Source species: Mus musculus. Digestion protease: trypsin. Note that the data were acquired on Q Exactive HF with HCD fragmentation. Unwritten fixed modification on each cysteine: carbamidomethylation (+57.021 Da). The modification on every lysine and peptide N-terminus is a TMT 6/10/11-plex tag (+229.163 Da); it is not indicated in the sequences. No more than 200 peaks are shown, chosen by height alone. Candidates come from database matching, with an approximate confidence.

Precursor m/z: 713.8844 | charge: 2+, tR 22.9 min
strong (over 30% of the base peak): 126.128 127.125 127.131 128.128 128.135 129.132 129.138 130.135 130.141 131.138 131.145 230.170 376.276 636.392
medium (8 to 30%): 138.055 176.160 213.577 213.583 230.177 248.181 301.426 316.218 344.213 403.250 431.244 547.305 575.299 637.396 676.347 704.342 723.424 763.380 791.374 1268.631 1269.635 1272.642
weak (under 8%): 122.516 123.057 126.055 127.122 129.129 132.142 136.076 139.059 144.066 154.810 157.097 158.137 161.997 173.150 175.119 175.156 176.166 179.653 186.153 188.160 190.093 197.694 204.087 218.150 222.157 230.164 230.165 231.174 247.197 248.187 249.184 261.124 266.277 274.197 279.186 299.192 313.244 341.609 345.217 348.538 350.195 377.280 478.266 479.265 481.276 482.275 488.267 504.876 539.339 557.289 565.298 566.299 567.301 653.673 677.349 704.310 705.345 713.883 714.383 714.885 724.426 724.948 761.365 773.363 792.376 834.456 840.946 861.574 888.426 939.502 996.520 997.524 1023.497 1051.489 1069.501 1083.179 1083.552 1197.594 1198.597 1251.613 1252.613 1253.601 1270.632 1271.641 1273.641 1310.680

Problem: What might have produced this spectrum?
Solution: NSGSESPYK
Confidence: very strong, 99%

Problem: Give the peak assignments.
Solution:
376.276	y1 +K
539.339	y2 +Y
636.392	y3 +P
723.424	y4 +S
939.502	y6 +SE
996.520	y7 +G
1083.552	y8 +S
344.213	b1 +N
431.244	b2 +S
488.267	b3 +G
575.299	b4 +S
704.342	b5 +E
791.374	b6 +S
888.426	b7 +P
1051.489	b8 +Y
834.456	y5-18
557.289	b4-18
773.363	b6-18
316.218	a1
403.250	a2
547.305	a4
676.347	a5
763.380	a6
1023.497	a8
713.883	precursor(2+)
261.124	internal PY
136.076	immonium Y
230.170	cleaved tag
126.128	reporter
127.122	reporter
127.125	reporter
127.131	reporter
128.128	reporter
128.135	reporter
129.129	reporter
129.132	reporter
129.138	reporter
130.135	reporter
130.141	reporter
131.138	reporter
131.145	reporter
132.142	reporter 13C
231.174	cleaved tag 13C
345.217	b1 13C
377.280	y1 13C
637.396	y3 13C
677.349	a5 13C
705.345	b5 13C
714.383	precursor(2+) 13C
714.885	precursor(2+) 13C2
724.426	y4 13C
792.376	b6 13C
997.524	y7 13C

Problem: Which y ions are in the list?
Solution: y1, y2, y3, y4, y6, y7 and y8.